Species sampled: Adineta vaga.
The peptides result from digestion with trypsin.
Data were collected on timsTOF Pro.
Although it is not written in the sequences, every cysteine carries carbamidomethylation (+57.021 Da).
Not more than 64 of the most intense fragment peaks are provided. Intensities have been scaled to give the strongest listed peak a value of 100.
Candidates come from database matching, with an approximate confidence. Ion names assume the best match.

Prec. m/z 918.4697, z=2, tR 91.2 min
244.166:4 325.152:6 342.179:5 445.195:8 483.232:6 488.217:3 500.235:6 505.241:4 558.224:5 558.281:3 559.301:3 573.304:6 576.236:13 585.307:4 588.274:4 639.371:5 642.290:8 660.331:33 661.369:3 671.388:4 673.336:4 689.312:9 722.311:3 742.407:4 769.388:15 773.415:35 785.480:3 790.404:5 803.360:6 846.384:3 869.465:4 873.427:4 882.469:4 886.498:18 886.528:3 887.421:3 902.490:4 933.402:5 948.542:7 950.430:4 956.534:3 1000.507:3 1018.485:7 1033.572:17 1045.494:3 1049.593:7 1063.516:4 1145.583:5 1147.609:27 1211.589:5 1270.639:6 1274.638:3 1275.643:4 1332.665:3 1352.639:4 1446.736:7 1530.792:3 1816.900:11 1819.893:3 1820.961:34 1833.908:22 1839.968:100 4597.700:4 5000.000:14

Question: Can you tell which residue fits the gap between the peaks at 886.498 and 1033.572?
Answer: Gap: 147.074 | Match: phenylalanine (F) | Residue mass: 147.068

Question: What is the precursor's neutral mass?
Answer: 1834.925 Da, from (m/z − 1.00728) × 2.

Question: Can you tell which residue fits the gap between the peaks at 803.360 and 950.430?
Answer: Gap: 147.070 | Match: phenylalanine (F) | Residue mass: 147.068

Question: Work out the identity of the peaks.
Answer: y2 244.166, y5 573.304, y6 660.331, y7 773.415, y8 886.498, y9 1033.572, y10 1147.609, b4 445.195, b5 576.236, b6 689.312, b7 803.360, b8 950.430, b9 1063.516, y8-17 869.465, b5-18 558.224, b8-17 933.402, b9-18 1045.494

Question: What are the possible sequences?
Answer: LDTDMLNFILSNTNPK, almost certain

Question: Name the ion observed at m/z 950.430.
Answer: It is b8 at m/z 950.430: the first 8 residues (LDTDMLNF), charge 1+.

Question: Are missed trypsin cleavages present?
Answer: There are none.

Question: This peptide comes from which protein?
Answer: Protein kinase C (EDS130_LOCUS36543, A0A815LDQ7, Adineta ricciae), residues 571 to 586; the same sequence is also encoded elsewhere (other genes: 11).